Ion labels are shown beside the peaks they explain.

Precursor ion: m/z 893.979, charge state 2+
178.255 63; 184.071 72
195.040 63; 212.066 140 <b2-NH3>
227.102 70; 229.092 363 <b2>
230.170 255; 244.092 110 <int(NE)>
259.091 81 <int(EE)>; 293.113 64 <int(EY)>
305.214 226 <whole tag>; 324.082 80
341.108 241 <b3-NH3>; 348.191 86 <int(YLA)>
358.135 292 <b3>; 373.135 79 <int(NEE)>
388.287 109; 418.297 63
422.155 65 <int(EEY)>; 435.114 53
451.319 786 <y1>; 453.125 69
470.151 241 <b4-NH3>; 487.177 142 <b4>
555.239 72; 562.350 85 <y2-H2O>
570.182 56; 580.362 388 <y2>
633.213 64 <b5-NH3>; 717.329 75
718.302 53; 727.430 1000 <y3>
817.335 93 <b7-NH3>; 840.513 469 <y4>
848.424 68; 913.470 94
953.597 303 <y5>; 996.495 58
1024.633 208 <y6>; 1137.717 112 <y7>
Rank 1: NNEEYLALIFEK[TMTpro]
Probability correct: 99%
Modified residues: a TMTpro tag on K12; Chemical formula: C76[13C]7H128N16[15N]2O25; Bonds covered: 10 of 11; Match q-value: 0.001; From protein: Sulfhydryl oxidase 1 (QSOX1, O00391); Residues: 183-194

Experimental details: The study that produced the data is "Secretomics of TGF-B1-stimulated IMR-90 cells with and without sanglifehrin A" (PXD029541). Biological source: Homo sapiens. The study asks whether the natural product sanglifehrin A, which targets the collagen chaperone cyclophilin B, reduces collagen secretion by activated myofibroblasts. The secreted proteins of TGF-beta1-stimulated IMR-90 lung fibroblasts, with and without sanglifehrin A, were profiled by TMT-labelled quantitative proteomics. Each run holds a fraction of one multiplexed pool. Conditioned medium (secretome) of IMR-90 fibroblasts; trypsin digestion, TMT labelling, pooling and fractionation; LC-MS/MS on an Orbitrap Fusion Lumos. The sample: strain: IMR-90; material: lung fibroblast culture supernatant (secretome); method: TMT multiplexed, Orbitrap Fusion Lumos; extract: tryptic peptides. Proteolytic enzyme: trypsin.